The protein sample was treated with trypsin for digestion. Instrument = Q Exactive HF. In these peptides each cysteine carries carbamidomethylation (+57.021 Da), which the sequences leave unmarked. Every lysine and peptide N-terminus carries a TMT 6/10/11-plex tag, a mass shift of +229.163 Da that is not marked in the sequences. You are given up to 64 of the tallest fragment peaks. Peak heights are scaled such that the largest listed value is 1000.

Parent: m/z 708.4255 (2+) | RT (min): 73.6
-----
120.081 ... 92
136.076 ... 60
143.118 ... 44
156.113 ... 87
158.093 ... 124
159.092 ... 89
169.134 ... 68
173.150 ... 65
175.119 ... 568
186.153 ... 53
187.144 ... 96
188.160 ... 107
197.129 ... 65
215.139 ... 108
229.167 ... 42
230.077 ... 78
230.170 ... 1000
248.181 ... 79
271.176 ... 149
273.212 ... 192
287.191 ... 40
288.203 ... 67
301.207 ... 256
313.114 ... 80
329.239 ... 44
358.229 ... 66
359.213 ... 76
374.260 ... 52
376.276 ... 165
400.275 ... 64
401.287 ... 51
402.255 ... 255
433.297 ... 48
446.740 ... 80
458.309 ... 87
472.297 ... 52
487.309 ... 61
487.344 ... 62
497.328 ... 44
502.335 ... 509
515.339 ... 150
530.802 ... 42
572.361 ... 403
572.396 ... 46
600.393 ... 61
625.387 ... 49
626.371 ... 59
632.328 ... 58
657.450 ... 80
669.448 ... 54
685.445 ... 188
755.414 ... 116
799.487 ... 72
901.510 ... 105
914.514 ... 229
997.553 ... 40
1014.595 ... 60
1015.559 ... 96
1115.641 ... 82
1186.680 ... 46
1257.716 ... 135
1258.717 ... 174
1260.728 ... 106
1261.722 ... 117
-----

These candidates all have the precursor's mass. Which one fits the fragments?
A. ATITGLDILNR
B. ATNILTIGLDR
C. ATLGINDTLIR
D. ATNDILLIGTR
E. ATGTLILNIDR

The answer is ATLGINDTLIR, option C. The number of matched b and y ions is 7 for A, 5 for B, 15 for C, 5 for D and 5 for E.

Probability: 99%
Marked peaks:
158.093 → y1-NH3+
175.119 → y1+
187.144 → int TL-CO
197.129 → int TL-H2O
215.139 → int TL
230.077 → int ND
230.170 → whole tag
271.176 → y2-NH3+
273.212 → a1+
288.203 → y2+
301.207 → b1+
374.260 → a2+
401.287 → y3+
402.255 → b2+
487.344 → a3+
497.328 → b3-H2O+
502.335 → y4+
515.339 → b3+
572.361 → b4+
657.450 → a5+
685.445 → b5+
799.487 → b6+
901.510 → y8+
914.514 → b7+
997.553 → b8-H2O+
1014.595 → y9+
1015.559 → b8+
1115.641 → y10+